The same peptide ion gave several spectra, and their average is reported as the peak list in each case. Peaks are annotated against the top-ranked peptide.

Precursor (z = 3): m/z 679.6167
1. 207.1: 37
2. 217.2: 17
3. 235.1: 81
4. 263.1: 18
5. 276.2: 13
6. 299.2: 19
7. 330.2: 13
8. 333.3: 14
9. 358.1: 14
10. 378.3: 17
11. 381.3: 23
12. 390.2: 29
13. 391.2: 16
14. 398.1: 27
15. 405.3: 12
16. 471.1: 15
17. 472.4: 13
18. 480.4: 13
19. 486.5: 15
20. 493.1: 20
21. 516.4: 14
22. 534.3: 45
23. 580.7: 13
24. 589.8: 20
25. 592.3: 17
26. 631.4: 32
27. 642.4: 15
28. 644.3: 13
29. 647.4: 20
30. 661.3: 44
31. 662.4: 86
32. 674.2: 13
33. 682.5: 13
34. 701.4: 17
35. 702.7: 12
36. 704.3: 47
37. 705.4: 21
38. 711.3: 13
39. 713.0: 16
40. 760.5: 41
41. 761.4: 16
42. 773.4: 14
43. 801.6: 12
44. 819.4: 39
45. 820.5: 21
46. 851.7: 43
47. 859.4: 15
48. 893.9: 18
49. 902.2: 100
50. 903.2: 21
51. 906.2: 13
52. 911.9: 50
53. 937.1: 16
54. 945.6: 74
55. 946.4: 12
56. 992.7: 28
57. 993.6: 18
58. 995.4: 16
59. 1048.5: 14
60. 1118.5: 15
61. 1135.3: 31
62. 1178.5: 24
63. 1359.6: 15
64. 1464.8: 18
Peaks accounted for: [(276.2, "y2+"), (405.3, "y3+"), (534.3, "y4+"), (647.4, "y5+"), (704.3, "y6+"), (819.4, "y7+"), (1048.5, "y9+"), (1135.3, "y10+"), (263.1, "b2+"), (493.1, "b4+"), (592.3, "b5+"), (902.2, "b7+"), (235.1, "a2+"), (378.3, "b3+ or b6++"), (705.4, "y6+ M+1"), (820.5, "y7+ M+1"), (903.2, "b7+ M+1")]
Sequence: DFDDVYFSNDN[Deamidated]GLEETR
Confidence in the match: high
Modified residues: deamidation on N11
Molecular formula: C87H121N21O36
Intensity explained: 34%
Protein: tRNA 5-methylaminomethyl-2-thiouridine biosynthesis bifunctional protein MnmC (mnmC, P77182)
Residues: 23-39
Taxon: Escherichia coli
Stretches of unproven order: D1-F2, Y6-F7, N9-D10, T16-R17

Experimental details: Organism of origin: Escherichia coli. Frag. method: HCD. Fragment masses are of low resolution, good to about 0.5 m/z.